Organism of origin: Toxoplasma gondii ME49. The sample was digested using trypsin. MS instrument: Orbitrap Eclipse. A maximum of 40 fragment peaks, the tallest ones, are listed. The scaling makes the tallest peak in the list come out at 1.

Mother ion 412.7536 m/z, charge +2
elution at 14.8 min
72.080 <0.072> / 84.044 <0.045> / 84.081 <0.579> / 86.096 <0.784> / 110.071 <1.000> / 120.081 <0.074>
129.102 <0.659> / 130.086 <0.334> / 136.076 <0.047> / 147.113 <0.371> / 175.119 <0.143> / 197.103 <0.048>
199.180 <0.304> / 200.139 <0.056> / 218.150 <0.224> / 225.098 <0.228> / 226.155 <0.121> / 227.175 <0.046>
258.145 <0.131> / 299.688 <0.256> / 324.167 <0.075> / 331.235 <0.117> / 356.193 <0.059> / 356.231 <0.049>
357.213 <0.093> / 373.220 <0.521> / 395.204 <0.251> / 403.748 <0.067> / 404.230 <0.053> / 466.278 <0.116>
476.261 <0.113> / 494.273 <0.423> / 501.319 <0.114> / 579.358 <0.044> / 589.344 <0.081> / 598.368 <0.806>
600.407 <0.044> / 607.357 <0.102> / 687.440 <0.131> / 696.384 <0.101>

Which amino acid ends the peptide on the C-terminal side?
Lysine (K).

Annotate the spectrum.
m/z 147.113: y1
m/z 218.150: y2
m/z 331.235: y3
m/z 600.407: y6
m/z 687.440: y7
m/z 225.098: b2
m/z 324.167: b3
m/z 395.204: b4
m/z 494.273: b5
m/z 607.357: b6
m/z 129.102: y1-H2O
m/z 130.086: y1-NH3
m/z 200.139: y2-H2O
m/z 476.261: b5-H2O
m/z 589.344: b6-H2O
m/z 197.103: a2
m/z 466.278: a5
m/z 579.358: a6
m/z 403.748: parent-H2O(2+)
m/z 258.145: int. SVA
m/z 357.213: int. SVAV
m/z 72.080: immonium V
m/z 84.081: immonium K-NH3
m/z 86.096: immonium L/I
m/z 110.071: immonium H

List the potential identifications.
{"HSVAVLAK": 0.99}

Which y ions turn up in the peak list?
y1, y2, y3, y6 and y7.

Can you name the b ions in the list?
b2, b3, b4, b5 and b6.